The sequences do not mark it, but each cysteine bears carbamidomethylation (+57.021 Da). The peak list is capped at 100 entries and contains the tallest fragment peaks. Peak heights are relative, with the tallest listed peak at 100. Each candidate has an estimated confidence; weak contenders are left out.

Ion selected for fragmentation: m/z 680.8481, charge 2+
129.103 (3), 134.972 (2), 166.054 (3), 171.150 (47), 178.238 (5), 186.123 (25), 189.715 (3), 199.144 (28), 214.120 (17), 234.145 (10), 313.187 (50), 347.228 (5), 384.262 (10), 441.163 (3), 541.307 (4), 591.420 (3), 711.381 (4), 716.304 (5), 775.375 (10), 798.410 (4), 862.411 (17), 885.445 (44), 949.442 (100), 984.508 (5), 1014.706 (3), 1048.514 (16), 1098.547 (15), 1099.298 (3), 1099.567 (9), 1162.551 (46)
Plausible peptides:
1. VVNVSSSM(ox)GHLSK (99%)
PTMs: oxidation on M8
Molecular formula: C56H97N17O20S
Error: -0.0 ppm
Source protein: carbonyl reductase (NADPH) (LOC113497936, A0A7E5VYY2)
Protein positions: 133-145
Protein's organism: Trichoplusia ni
Observed mass: 1359.682 Da
Explained peaks: {"y1-H2O": 129.103, "a2": 171.150, "internal VN-CO": 186.123, "b2": 199.144, "internal VN": 214.120, "y2": 234.145, "b3": 313.187, "y3": 347.228, "y5": 541.307, "y7-CH4SO": 711.381, "y7": 775.375, "y8-CH4SO": 798.410, "y8": 862.411, "y9-CH4SO": 885.445, "y9": 949.442, "y10-CH4SO": 984.508, "y10": 1048.514, "y11-CH4SO": 1098.547, "y11": 1162.551}

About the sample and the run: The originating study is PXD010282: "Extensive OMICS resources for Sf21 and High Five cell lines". The study's record names Spodoptera frugiperda and Trichoplusia ni. Sample details: strain: High Five; material: cells; extract: tryptic peptides, high pH reversed-phase prefractionated; method: MaxQuant Andromeda peak list, HCD FTMS. Digestion: trypsin. Fragment m/z values are singly charged equivalents where a charge could be assigned, and as recorded otherwise.